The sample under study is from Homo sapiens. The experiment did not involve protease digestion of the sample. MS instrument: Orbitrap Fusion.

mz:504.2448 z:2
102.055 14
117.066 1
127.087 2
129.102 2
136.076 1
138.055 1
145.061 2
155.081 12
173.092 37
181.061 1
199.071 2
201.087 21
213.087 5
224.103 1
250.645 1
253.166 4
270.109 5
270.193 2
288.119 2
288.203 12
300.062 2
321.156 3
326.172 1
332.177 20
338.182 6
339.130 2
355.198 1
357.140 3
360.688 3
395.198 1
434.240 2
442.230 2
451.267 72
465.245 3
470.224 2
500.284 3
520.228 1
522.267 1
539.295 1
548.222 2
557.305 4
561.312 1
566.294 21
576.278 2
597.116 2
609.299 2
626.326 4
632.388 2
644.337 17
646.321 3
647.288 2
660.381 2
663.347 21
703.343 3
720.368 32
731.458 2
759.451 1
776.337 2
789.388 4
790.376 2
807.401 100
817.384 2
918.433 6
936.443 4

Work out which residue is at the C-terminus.
Y = tyrosine.

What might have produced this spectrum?
AESGPDLRY [99%]

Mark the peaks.
102.055: immonium E
117.066: SG-CO internal
127.087: GP-CO internal
136.076: immonium Y
145.061: SG internal
155.081: GP internal
173.092: a2
201.087: b2
213.087: PD internal
270.109: b3-H2O
270.193: LR internal
288.119: b3
321.156: y2-NH3
326.172: PDL internal
332.177: y5²⁺
338.182: y2
357.140: SGPD internal
360.688: y6²⁺
395.198: y7-H2O²⁺
434.240: y3-NH3
451.267: y3
566.294: y4
646.321: y5-NH3
663.347: y5
703.343: y6-NH3
720.368: y6
789.388: y7-H2O
790.376: y7-NH3
807.401: y7
918.433: y8-H2O
936.443: y8

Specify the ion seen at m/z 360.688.
m/z 360.688 corresponds to y6²⁺, i.e. the last 6 residues (GPDLRY), charge 2+.

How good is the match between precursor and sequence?
The m/z should be 504.2433 in theory, so the error is +3.0 ppm.

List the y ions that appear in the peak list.
y2, y3, y4, y5, y6, y7 and y8.

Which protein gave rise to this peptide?
Desmoplakin (DSP, P15924), residues 20 to 28.